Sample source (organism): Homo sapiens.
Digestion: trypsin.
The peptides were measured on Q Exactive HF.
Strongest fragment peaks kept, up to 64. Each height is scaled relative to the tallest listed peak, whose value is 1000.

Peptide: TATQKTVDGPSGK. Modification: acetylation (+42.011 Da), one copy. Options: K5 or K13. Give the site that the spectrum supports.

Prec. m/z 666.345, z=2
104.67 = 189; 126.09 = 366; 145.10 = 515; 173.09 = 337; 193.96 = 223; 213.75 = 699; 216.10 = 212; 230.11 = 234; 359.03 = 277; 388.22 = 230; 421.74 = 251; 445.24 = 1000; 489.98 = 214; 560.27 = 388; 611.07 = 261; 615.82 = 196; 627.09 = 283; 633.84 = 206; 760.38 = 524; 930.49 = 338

It is on K5, making the peptide TATQK(ac)TVDGPSGK. Ion evidence (y5 at 445.24, y6 at 560.27 and y8 at 760.38) fits K5, not K13.

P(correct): 0.99
Peaks accounted for: 126.09: imm(K(ac)-NH3), 145.10: a2, 173.09: b2, 230.11: int. TQ, 388.22: y4, 445.24: y5, 560.27: y6, 615.82: y12²⁺, 760.38: y8, 930.49: y9